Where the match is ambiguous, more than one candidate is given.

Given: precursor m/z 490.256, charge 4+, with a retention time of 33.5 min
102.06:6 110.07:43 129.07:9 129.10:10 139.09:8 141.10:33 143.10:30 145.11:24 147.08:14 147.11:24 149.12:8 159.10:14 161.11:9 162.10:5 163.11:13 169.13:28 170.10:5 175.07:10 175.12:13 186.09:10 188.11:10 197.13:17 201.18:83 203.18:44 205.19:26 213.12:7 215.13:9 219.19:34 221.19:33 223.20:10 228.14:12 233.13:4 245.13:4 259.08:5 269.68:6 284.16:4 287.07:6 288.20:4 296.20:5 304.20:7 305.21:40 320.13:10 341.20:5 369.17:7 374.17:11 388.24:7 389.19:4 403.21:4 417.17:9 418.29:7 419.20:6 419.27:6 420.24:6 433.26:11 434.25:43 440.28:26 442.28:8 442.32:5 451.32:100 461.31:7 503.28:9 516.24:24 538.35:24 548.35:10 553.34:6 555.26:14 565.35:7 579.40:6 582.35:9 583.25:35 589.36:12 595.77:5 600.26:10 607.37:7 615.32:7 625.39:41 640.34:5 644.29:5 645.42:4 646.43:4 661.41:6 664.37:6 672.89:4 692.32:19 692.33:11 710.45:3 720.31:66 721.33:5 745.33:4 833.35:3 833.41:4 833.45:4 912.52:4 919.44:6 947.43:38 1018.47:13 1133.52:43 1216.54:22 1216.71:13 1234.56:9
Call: [+304.2054]-EC[+45.9877]HLNADTVSSK[+304.2054]
How sure: very high
Other contenders: none
Mods: an iTRAQ 8-plex tag on the N-terminus, methylthio (MMTS) blocking on C2 and an iTRAQ 8-plex tag on K12 | Chemical formula: C67[13C]14H136N22[15N]2O27S2 | Share of listed intensity explained: 39% | Backbone bonds with an ion: 11 of 11 | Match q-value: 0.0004 | Protein match: AP-2 complex subunit beta (AP2B1, P63010) | Species: Homo sapiens | Measured neutral mass: 1956.995 Da
Peaks accounted for:
110.07	immonium H
269.68	y2 2+
305.21	intact tag
434.25	b1
451.32	y1
538.35	y2
555.26	a2
583.25	b2
607.37	y3-H2O
625.39	y3
692.32	a3
720.31	b3
745.33	b11-H2O 2+
833.41	b4
919.44	a5
947.43	b5
1018.47	b6
1133.52	b7
1216.54	b8-H2O
1234.56	b8

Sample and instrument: Origin (species): Homo sapiens. Sample details: strain: Calu-3; material: cells. Peptides were generated by digestion with trypsin. Mass spectrometer used: TripleTOF 5600.